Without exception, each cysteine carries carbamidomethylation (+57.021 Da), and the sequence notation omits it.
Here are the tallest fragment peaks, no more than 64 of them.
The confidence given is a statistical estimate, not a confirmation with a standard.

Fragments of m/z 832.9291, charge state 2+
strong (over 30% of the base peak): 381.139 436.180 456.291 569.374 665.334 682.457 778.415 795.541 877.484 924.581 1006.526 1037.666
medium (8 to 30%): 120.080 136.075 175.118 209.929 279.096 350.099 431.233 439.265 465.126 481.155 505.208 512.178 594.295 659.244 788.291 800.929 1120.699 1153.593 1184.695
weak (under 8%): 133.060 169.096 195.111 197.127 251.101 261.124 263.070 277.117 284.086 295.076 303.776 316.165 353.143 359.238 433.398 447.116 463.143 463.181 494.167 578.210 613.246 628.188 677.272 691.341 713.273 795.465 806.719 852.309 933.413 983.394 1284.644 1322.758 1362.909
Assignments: {"456.29": "y4", "924.58": "y8", "795.54": "y7", "569.37": "y5", "682.46": "y6", "1037.67": "y9", "136.08": "Y immonium", "175.12": "y1", "800.93": "parent-CH4SO 2+", "439.27": "y4-NH3", "279.10": "b2", "481.16": "b4", "350.10": "int(SDM(ox))", "465.13": "int(DSDM(ox))", "1120.70": "y10-CH4SO", "1184.70": "y10", "251.10": "a2", "983.39": "b8", "359.24": "y3", "1322.76": "y12-CH4SO", "677.27": "b6-CH4SO", "463.14": "b4-H2O", "463.18": "int(SDM(ox)L)", "263.07": "int(DM(ox))", "628.19": "b5", "852.31": "b7-H2O", "169.10": "int(PA)", "261.12": "int(M(ox)L)"}
Matches:
  YDSDM(ox)LELLLPAIR [99%]
Mods: oxidation on M5 | Chemical formula: C74H121N17O24S | Theoretical neutral mass: 1663.8491 Da | Intensity explained: 51% | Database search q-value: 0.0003 | Neutral mass: 1663.844 Da

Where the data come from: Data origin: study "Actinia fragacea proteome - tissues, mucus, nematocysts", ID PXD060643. Material from Actinia fragacea was analysed. Conditions of this sample: extract: SDT buffer protein extract, trypsin digest. The protease used was trypsin. Fragmentation by HCD; spectra measured on Q Exactive HF.